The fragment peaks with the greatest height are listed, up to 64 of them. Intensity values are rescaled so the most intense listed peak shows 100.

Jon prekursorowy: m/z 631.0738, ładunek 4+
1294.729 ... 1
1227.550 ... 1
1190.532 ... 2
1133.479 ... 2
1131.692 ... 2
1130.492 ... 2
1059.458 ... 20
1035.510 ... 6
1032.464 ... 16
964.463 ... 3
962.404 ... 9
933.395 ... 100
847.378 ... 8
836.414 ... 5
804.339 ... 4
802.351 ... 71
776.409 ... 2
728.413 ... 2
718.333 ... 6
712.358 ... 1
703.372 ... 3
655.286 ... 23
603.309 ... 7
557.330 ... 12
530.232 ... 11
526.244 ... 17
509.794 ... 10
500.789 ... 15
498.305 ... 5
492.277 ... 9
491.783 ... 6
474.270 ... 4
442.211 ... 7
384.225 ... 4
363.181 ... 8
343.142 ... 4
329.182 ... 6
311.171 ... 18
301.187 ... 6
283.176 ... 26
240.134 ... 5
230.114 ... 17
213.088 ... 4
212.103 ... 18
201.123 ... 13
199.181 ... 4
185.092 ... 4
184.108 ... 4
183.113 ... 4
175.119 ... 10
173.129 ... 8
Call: QHRAPTLLTLYPAPDEDEAVER
Conf.: strong, 90%
Mods: none | Error: +2.1 ppm | Intensity explained: 21% | Cleavages seen: 10 of 21 | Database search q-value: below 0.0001 | Neutral mass: 2520.266 Da | Stretches of unproven order: Q1-T9, L10-Y11, A19-E21
Marked peaks: 175.119 = y1; 474.270 = y4; 500.789 = b9-H2O²⁺; 509.794 = b9²⁺; 530.232 = y9²⁺; 557.330 = b10-H2O²⁺; 603.309 = y5; 718.333 = y6; 847.378 = y7; 962.404 = y8; 1059.458 = y9; 1130.492 = y10; 1227.550 = y11; 1294.729 = b11
Probably mixed in: AGTVMFEYGMR (2+, m/z 631.29): 230.114 = b3; 329.182 = b4; 363.181 = y3; 526.244 = y4; 655.286 = y5; 802.351 = y6; 933.395 = y7; 1032.464 = y8; 1190.532 = y10

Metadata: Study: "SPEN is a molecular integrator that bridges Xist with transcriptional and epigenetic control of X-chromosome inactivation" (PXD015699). The material is from Mus musculus. Sample details: material: nuclear extract; extract: GFP-trap immunoprecipitate. Digestion was done with trypsin. Which instrument and fragmentation? Q Exactive HF-X and HCD.